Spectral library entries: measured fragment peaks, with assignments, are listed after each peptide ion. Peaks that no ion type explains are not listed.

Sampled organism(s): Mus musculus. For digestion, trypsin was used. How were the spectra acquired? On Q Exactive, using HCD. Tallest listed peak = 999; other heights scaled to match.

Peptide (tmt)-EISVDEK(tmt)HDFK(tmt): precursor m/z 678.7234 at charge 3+
110.072 89 immonium H
230.171 999 intact tag
331.218 195 a1
359.213 527 b1
376.276 258 y1
444.302 90 a2
472.298 223 b2
487.307 45 int EK(tmt)
523.345 784 y2
541.321 31 b3-H2O
559.330 180 b3
566.849 128 y5 2+
610.352 26 int K(tmt)HD
622.364 64 y6-H2O 2+
630.364 82 b7 2+
631.369 243 y6 2+
638.372 188 y3
658.396 69 b4
688.884 41 y7 2+
698.898 39 b8 2+
739.394 73 int DEK(tmt)H
756.409 215 b9 2+
773.425 387 b5
775.431 203 y4
781.932 51 y9 2+
838.478 45 y10 2+
838.976 69 y10 2+ iso1
902.468 81 b6
Est. probability: 99%

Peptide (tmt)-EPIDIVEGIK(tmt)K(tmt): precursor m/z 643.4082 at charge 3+
183.150 145 int PI-CO
211.144 70 int PI
229.119 42 int ID
230.171 999 intact tag
326.172 323 int PID
331.218 563 a1
359.213 785 b1
367.271 42 y2 2+
376.276 239 y1
423.813 33 y3 2+
439.256 80 int PIDI
452.324 356 y4 2+
456.267 60 b2
516.846 95 y5 2+
538.325 33 int PIDIV
541.356 41 a3
566.381 80 y6 2+
569.348 39 b3
622.921 218 y7 2+
637.404 34 precursor-H2O 3+
680.433 49 y8 2+
680.936 79 y8 2+ iso1
684.378 493 b4
733.536 125 y2
785.504 194 y10 2+
786.006 214 y10 2+ iso1
797.463 129 b5
896.527 48 b6
903.641 129 y4
1025.576 55 b7
1032.685 113 y5
1082.586 38 b8
1131.753 63 y6
Est. probability: 99%

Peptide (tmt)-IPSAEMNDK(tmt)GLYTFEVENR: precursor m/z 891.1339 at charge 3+
112.087 11 immonium R-NH3
120.081 19 immonium F
136.076 17 immonium Y
157.097 11 int PS-CO
158.093 22 y1-NH3
167.082 18 int PS-H2O
175.119 72 y1
185.092 11 int PS
230.171 999 intact tag
238.119 16 int PSA-H2O
249.124 10 int TF
256.129 11 int PSA
272.136 64 y2-NH3
289.162 139 y2
315.260 307 a1
343.255 277 b1
385.172 25 int PSAE
418.205 16 y3
517.274 65 y4
598.379 11 b4
646.315 13 y5
727.420 24 b5
751.410 10 b10 2+
751.913 13 b10 2+ iso1
792.934 95 y11 2+
793.438 100 y11 2+ iso1
807.952 12 b11 2+
889.485 13 b12 2+
894.434 27 y7
972.988 16 y14 2+
973.491 25 y14 2+ iso1
1057.498 22 y8
1087.525 26 b8
1156.567 18 y18-NH3 2+
1165.072 38 y18 2+
1165.573 94 y18 2+ iso1
1227.602 20 y10
1228.607 22 y10 iso1
Est. probability: 99%

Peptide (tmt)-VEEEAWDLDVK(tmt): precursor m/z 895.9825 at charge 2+
102.055 62 immonium E
230.170 999 intact tag
301.244 190 a1
329.239 138 b1
373.152 46 int AWD
376.276 467 y1
430.287 30 a2
458.282 183 b2
475.345 526 y2
559.329 69 a3
587.324 104 b3
590.373 49 y3
688.374 67 a4
703.458 114 y4
716.367 183 b4
787.404 154 b5
1004.560 24 y6
1088.512 117 b7
1316.623 63 b9
1317.622 67 b9 iso1
Est. probability: 99%

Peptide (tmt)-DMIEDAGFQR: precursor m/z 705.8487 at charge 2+
101.071 46 immonium Q
112.087 75 immonium R-NH3
120.081 402 immonium F
157.108 34 y1-H2O
158.093 94 y1-NH3
175.119 497 y1
177.102 51 int GF-CO
205.097 24 int GF
230.170 294 intact tag
245.077 15 int ED
276.134 111 int FQ
286.151 127 y2-NH3
303.178 37 y2
345.197 535 b1
433.220 38 y3-NH3
448.243 129 a2
476.238 354 b2
507.268 42 y4
561.277 67 y5-NH3
561.328 83 a3
578.305 999 y5
589.321 212 b3
676.308 23 y6-NH3
690.373 15 a4
693.331 102 y6
718.364 130 b4
822.375 36 y7
833.391 549 b5
904.428 75 b6
935.463 54 y8
961.449 256 b7
1066.498 129 y9
1080.524 42 a8
1108.525 32 b8
Est. probability: 99%

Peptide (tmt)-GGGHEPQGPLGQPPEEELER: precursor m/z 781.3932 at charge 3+
102.055 145 immonium E
110.072 347 immonium H
155.082 90 int GP
175.119 415 y1
226.119 295 int PQ
230.171 943 intact tag
268.166 67 int GPL
269.651 380 b4 2+
283.141 158 int PQG
334.172 449 b5 2+
344.213 82 b2
373.241 76 a3
382.698 273 b6 2+
401.234 397 b3
446.728 215 b7 2+
451.218 73 y7 2+
453.199 70 int PPEE
475.239 425 b8 2+
499.743 273 y8 2+
510.299 408 a4
538.295 822 b4
546.287 85 y4
639.343 383 a5
667.336 999 b5
675.330 179 y5
864.457 58 a7
892.448 76 b7
901.424 310 y7
998.482 763 y8
1183.559 215 y10
Est. probability: 99%